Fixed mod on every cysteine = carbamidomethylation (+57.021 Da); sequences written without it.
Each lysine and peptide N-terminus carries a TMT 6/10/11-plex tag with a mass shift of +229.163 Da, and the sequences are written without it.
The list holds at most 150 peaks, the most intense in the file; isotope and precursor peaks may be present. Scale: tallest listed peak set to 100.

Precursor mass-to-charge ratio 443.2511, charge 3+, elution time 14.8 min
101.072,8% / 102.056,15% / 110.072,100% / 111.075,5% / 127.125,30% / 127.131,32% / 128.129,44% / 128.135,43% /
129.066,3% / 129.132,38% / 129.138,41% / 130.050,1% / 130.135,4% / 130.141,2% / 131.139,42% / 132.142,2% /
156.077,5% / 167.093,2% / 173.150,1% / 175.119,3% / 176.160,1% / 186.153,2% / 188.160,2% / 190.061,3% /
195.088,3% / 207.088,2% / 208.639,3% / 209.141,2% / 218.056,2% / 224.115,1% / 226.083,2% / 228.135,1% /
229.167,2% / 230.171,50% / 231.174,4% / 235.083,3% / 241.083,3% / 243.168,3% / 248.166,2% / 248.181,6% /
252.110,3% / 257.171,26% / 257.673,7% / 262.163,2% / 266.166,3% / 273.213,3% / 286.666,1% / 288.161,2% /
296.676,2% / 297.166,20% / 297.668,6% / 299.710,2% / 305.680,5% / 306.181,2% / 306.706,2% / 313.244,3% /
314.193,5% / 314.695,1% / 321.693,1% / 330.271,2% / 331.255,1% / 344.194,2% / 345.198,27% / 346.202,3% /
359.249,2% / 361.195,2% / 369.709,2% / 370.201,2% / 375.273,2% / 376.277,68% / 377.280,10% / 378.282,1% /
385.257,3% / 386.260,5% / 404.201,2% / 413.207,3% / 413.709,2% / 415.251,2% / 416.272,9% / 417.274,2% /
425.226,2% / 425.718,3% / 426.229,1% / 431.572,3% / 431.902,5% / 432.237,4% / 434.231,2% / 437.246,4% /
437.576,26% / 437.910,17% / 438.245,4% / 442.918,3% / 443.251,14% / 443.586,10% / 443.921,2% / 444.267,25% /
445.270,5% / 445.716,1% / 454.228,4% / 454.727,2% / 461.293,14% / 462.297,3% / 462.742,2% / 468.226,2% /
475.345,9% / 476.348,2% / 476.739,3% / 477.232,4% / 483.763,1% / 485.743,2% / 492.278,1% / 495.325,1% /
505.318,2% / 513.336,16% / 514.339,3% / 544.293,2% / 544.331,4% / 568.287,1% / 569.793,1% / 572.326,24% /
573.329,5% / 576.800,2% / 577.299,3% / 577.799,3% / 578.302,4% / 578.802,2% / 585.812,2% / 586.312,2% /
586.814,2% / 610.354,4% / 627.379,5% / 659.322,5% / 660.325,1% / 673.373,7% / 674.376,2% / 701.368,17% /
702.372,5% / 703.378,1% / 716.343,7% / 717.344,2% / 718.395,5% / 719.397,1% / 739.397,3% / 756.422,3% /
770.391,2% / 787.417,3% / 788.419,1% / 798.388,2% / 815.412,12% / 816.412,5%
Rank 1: DVQENHK
How sure: almost certain
Modified residues: only the fixed ones
Formula: C51[13C]8H96N14[15N]2O18
Cleavages seen: 5 of 6
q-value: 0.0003
Protein: Steroid 21-hydroxylase (LOC100703376, A0A669EXZ7)
Organism: Oreochromis niloticus
Matched peaks:
101.072: imm. Q
102.056: imm. E
110.072: imm. H
111.075: imm. H isotope
127.125: reporter
127.131: reporter
128.129: reporter
128.135: reporter
129.132: reporter
129.138: reporter
130.135: reporter
130.141: reporter
131.139: reporter
132.142: reporter isotope
224.115: internal-NH-CO
228.135: internal-VQ
230.171: tag ion
231.174: tag ion isotope
252.110: internal-NH
257.171: y2^2
257.673: y2^2 isotope
305.680: y3-NH3^2
306.181: y3-NH3^2 isotope
314.193: y3^2
314.695: y3^2 isotope
345.198: b1
346.202: b1 isotope
359.249: y1-NH3
369.709: y4-H2O^2
370.201: y4-NH3^2
376.277: y1
377.280: y1 isotope
378.282: y1 2nd isotope
416.272: a2
417.274: a2 isotope
434.231: y5-NH3^2
437.246: prec-H2O^3
437.576: prec-NH3^3
437.910: prec-NH3^3 isotope
438.245: prec-NH3^3 2nd isotope
443.251: prec^3
443.586: prec^3 isotope
443.921: prec^3 2nd isotope
468.226: b6-NH3^2
476.739: b6^2
483.763: y6-NH3^2
492.278: y6^2
495.325: y2-H2O
513.336: y2
514.339: y2 isotope
544.331: a3
572.326: b3
573.329: b3 isotope
610.354: y3-NH3
627.379: y3
673.373: a4
674.376: a4 isotope
701.368: b4
702.372: b4 isotope
703.378: b4 2nd isotope
739.397: y4-NH3
756.422: y4
787.417: a5
788.419: a5 isotope
798.388: b5-NH3
815.412: b5
816.412: b5 isotope

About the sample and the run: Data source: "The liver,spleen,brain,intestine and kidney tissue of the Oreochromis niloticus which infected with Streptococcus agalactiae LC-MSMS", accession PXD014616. Derived from Oreochromis niloticus niloticus. Experimental condition: fraction: 5. For digestion, trypsin was used. These are HCD spectra acquired on Q Exactive.